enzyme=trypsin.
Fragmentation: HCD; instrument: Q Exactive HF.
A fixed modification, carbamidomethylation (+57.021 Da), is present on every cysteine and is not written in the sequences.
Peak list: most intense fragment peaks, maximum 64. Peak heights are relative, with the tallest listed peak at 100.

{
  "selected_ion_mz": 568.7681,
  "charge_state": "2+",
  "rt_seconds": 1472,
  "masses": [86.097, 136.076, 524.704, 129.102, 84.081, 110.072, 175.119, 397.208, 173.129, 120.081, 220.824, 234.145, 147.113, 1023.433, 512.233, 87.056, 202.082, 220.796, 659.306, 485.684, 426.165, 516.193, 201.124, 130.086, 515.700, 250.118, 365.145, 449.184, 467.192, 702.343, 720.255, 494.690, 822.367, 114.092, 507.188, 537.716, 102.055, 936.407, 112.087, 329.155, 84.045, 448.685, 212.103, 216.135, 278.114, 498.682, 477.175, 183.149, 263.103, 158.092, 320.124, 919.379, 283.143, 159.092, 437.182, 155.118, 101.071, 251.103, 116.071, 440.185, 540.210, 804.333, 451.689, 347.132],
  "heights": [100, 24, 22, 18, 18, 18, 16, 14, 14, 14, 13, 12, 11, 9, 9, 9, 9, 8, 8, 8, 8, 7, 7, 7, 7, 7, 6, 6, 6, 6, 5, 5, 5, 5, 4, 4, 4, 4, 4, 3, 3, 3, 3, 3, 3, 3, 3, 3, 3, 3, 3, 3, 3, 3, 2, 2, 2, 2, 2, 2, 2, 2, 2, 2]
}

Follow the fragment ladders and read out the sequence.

The precursor sits at m/z 568.7681 with charge 2+, so the neutral mass is 1135.522 Da.

y series, read from the C-terminus, beginning at water plus a proton (19.018):
y1 147.113: +128.095 = K
y2 234.145: +87.032 = S
y3 397.208: +163.063 = Y
y4 512.233: +115.025 = D
y5 659.306: +147.073 = F
y6 822.367: +163.061 = Y
y7 936.407: +114.040 = N
y8 1023.433: +87.026 = S
End of the y ladder to MH+: 113.10 = L/I

The peptide in the match is ISNYFDYSK, at 1135.519 Da by calculation. Telling L from I takes more than these masses.

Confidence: firm
Fragment matches: {"imm(K-NH3)": 84.081, "imm(L/I)": 86.097, "imm(N)": 87.056, "imm(F)": 120.081, "y1-H2O": 129.102, "y1-NH3": 130.086, "imm(Y)": 136.076, "y1": 147.113, "a2": 173.129, "b2": 201.124, "int SN": 202.082, "y2-H2O": 216.135, "y2": 234.145, "int NY-CO": 250.118, "int YS": 251.103, "int FD": 263.103, "int NY": 278.114, "int SNY-H2O": 347.132, "int SNY": 365.145, "y3": 397.208, "int YFD": 426.165, "y4": 512.233, "int NYFD": 540.210, "y5": 659.306, "y6": 822.367, "y7-NH3": 919.379, "y7": 936.407, "y8": 1023.433}